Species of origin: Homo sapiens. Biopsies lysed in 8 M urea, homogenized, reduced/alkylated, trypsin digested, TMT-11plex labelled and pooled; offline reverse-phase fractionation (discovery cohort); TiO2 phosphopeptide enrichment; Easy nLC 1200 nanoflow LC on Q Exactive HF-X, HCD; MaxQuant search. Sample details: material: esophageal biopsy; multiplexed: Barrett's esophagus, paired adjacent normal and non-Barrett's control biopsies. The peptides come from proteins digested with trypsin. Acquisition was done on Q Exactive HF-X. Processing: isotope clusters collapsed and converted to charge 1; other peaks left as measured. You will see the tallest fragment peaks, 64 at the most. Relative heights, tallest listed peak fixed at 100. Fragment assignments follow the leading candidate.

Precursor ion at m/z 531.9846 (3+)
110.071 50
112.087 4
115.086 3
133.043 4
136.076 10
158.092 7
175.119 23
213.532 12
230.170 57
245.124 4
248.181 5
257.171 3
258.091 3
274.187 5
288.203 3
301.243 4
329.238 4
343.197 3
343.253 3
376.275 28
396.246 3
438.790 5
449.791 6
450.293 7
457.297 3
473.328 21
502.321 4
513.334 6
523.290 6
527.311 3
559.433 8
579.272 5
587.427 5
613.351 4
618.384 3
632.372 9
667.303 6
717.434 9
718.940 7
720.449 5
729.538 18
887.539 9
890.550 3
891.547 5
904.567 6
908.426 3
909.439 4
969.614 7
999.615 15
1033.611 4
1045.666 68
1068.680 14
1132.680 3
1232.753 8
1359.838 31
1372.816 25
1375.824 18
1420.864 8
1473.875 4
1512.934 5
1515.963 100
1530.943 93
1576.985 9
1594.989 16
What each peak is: 175.12: y1+, 632.37: y6+, 587.43: b1+, 1033.61: b5+, 1132.68: b6+, 158.09: y1-NH3+, 245.12: y2-NH3+, 717.43: b2-NH3+, 969.61: b5-CH4SO+, 1068.68: b6-CH4SO+, 559.43: a1+, 112.09: imm. R-NH3, 230.17: intact tag
Sequences that fit:
1) [+229.1629]-K[+229.1629]M[+15.9949]IDAVVTSR (0.90)
Mods: a TMT 6/10/11-plex tag on the N-terminus, a TMT 6/10/11-plex tag on K1 and oxidation on M2
Elemental formula: C63[13C]8H126N16[15N]2O20S
Intensity explained: 18%
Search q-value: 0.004
Protein: Protein PAT1 homolog 1 (PATL1, Q86TB9)
Precursor neutral mass: 1592.932 Da
Order not shown by the fragments: M2-D4, V7-S9